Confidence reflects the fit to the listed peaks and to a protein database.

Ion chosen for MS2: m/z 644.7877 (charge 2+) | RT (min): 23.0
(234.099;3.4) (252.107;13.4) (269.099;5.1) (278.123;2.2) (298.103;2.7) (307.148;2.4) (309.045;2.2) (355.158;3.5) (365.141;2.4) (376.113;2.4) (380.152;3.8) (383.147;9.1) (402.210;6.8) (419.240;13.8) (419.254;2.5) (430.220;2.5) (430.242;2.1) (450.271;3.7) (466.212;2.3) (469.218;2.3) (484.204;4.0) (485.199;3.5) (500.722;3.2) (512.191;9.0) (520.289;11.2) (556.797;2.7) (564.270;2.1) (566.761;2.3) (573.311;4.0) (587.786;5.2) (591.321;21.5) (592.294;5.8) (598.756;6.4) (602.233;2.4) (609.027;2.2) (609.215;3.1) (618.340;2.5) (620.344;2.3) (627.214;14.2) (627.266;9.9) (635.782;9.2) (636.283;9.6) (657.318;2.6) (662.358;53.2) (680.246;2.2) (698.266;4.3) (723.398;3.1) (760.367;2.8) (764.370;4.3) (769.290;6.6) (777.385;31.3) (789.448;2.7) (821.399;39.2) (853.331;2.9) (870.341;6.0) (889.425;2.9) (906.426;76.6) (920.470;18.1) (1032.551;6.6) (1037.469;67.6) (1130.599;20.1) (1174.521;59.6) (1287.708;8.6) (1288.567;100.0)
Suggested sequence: GGHMEDAATPFR
Estimated confidence: high, 99%
Modified residues: none | Chemical formula: C54H81N17O18S | Mass error: -4.5 ppm | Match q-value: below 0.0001 | Protein match: Complement C3-like (LOC113065133, A0A6P6M5W1) | Residues: 1303-1314 | Measured neutral mass: 1287.561 Da | Stretches of unproven order: F11-R12
Ion assignments:
(234.099;3.4)(b3-H2O) (252.107;13.4)(b3) (269.099;5.1)(?) (278.123;2.2)(?) (298.103;2.7)(?) (307.148;2.4)(?) (309.045;2.2)(?) (355.158;3.5)(?) (365.141;2.4)(b4-H2O) (376.113;2.4)(int MED) (380.152;3.8)(?) (383.147;9.1)(b4) (402.210;6.8)(y3-NH3) (419.240;13.8)(y3) (419.254;2.5)(?) (430.220;2.5)(?) (430.242;2.1)(?) (450.271;3.7)(?) (466.212;2.3)(?) (469.218;2.3)(?) (484.204;4.0)(b10(2+)) (485.199;3.5)(?) (500.722;3.2)(?) (512.191;9.0)(b5) (520.289;11.2)(y4) (556.797;2.7)(?) (564.270;2.1)(?) (566.761;2.3)(?) (573.311;4.0)(y5-H2O) (587.786;5.2)(?) (591.321;21.5)(y5) (592.294;5.8)(?) (598.756;6.4)(?) (602.233;2.4)(?) (609.027;2.2)(?) (609.215;3.1)(b6-H2O) (618.340;2.5)(?) (620.344;2.3)(?) (627.214;14.2)(b6) (627.266;9.9)(?) (635.782;9.2)(prec-H2O(2+)) (636.283;9.6)(prec-NH3(2+)) (657.318;2.6)(?) (662.358;53.2)(y6) (680.246;2.2)(b7-H2O) (698.266;4.3)(?) (723.398;3.1)(?) (760.367;2.8)(y7-NH3) (764.370;4.3)(?) (769.290;6.6)(b8) (777.385;31.3)(y7) (789.448;2.7)(?) (821.399;39.2)(?) (853.331;2.9)(?) (870.341;6.0)(b9) (889.425;2.9)(?) (906.426;76.6)(y8) (920.470;18.1)(?) (1032.551;6.6)(?) (1037.469;67.6)(y9) (1130.599;20.1)(?) (1174.521;59.6)(y10) (1287.708;8.6)(?) (1288.567;100.0)(prec)
Looks chimeric with: SAPLVGTATTQDK [z=2] - y5 at 592.294, y7 at 764.370, y8 at 821.399, y9 at 920.470, y11 at 1130.599

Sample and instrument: Cleavage enzyme: trypsin. These spectra were measured on timsTOF Pro.